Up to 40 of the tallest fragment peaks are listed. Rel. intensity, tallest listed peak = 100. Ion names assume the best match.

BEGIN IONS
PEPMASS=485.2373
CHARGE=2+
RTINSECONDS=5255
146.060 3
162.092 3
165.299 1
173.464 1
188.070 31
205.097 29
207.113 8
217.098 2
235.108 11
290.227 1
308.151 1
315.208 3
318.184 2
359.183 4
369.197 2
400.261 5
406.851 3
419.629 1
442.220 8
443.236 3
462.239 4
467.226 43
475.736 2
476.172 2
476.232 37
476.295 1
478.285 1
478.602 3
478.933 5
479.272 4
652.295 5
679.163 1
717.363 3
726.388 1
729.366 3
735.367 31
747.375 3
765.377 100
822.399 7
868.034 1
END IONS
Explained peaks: 205.097 is y1; 318.184 is y2; 735.367 is y6; 822.399 is y7; 235.108 is b2; 652.295 is b6; 765.377 is b7; 717.363 is y6-H2O; 359.183 is y6-H2O^2; 217.098 is b2-H2O; 207.113 is a2; 476.232 is p-H2O^2
Sequences that fit:
- FSSKSDIW	98%
Elemental formula: C45H64N10O14
Error: -0.3 ppm
Intensity explained: 63%
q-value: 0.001
From protein: Tyrosine-protein kinase BTK (BTK, Q06187)
Residues: 574-581
Protein's organism: Homo sapiens
Precursor neutral mass: 968.460 Da
Stretches of unproven order: S3-D6

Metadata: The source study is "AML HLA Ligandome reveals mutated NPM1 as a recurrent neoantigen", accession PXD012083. The analysed material came from Homo sapiens. Recorded for this sample: material: peripheral blood mononuclear cells; clinical group: acute myeloid leukemia; extract: HLA-bound peptides (immunoprecipitation). Digestion enzyme: none used. Dissociation method: CID.